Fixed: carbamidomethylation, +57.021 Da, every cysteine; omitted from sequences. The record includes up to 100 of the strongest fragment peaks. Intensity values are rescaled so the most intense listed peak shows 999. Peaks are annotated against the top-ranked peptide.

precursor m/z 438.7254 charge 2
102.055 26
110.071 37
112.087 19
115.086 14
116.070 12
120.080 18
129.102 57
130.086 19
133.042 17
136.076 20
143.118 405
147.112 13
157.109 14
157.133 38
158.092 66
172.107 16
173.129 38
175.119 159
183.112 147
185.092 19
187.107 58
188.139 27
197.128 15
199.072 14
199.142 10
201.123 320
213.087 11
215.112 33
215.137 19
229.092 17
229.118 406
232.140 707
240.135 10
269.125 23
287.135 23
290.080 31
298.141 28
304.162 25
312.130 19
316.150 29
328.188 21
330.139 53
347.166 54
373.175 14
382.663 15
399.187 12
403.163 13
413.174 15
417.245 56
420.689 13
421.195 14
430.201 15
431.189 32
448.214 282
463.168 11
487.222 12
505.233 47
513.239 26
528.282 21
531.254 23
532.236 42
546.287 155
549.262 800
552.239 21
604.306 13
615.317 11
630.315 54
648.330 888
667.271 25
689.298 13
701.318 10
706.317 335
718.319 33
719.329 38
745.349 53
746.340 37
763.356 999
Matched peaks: R-17 immonium at 112.087 | y1-18 at 157.109 | y1-17 at 158.092 | y1 at 175.119 | a2 at 201.123 | y2-17 at 215.112 | b2 at 229.118 | y2 at 232.140 | internal DVT-18 at 298.141 | internal DVT at 316.150 | b3 at 328.188 | y3-17 at 330.139 | y3 at 347.166 | y7-18^2 at 373.175 | y4-18 at 430.201 | y4-17 at 431.189 | y4 at 448.214 | y5-18 at 531.254 | y5-17 at 532.236 | y5 at 549.262 | y6-18 at 630.315 | y6 at 648.330 | y7-18 at 745.349 | y7 at 763.356
Interpretation: IDVTTDGR 0.99
Molecular formula: C35H61N11O15; Precursor mass error: +1.6 ppm; Intensity explained: 70%; Cleavages seen: 7 of 7; Neutral mass: 875.436 Da

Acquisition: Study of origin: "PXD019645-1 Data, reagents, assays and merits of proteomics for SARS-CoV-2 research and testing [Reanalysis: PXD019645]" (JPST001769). Proteins were proteolysed with trypsin. The mass spectrometer was Orbitrap Fusion Lumos.